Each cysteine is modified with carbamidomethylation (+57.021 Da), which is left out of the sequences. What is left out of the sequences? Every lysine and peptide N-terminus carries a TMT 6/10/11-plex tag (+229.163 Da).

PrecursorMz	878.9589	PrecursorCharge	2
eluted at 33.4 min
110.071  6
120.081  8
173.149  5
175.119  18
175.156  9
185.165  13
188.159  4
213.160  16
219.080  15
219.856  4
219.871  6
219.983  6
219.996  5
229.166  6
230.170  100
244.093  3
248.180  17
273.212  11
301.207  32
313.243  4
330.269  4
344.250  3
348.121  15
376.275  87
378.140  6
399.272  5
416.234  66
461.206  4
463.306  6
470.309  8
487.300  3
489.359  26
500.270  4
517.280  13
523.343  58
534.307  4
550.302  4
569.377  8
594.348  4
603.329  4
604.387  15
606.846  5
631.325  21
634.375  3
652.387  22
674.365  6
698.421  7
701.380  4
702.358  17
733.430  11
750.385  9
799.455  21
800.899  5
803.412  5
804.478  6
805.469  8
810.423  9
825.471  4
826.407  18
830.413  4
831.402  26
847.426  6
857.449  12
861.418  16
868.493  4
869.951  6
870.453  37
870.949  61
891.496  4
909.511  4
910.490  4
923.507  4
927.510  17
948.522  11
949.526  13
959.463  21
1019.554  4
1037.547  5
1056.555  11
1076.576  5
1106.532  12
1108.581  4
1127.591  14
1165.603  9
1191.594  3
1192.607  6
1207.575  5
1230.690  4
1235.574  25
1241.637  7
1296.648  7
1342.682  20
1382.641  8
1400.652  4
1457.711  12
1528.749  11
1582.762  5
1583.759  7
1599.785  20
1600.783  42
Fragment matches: Imm-F (120.081) | intact tag (230.170) | a1 (273.212) | b1 (301.207) | y1 (376.275) | y2 (523.343) | y3-18 (634.375) | y3 (652.387) | b5 (701.380) | y4 (799.455) | b6 (830.413) | p-17^2 (870.453) | p-17^2 isotope (870.949) | y5-17 (910.490) | y5 (927.510) | y6 (1056.555) | y7 (1127.591) | y8 (1241.637) | y9 (1342.682)
Candidate sequences:
* ANTNAEQFEFK | 0.90
Formula: C73[13C]8H123N17[15N]2O24 | Matched intensity: 40% | Backbone bonds with an ion: 10 of 10 | Measured neutral mass: 1755.903 Da

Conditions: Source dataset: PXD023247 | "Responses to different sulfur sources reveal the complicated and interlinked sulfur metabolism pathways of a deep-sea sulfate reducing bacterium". The specimen is from Oceanidesulfovibrio marinus. Conditions of this sample: run type: fraction series; strain: CS1; material: cells. Digestion: trypsin. Which instrument and fragmentation? Q Exactive Plus and HCD.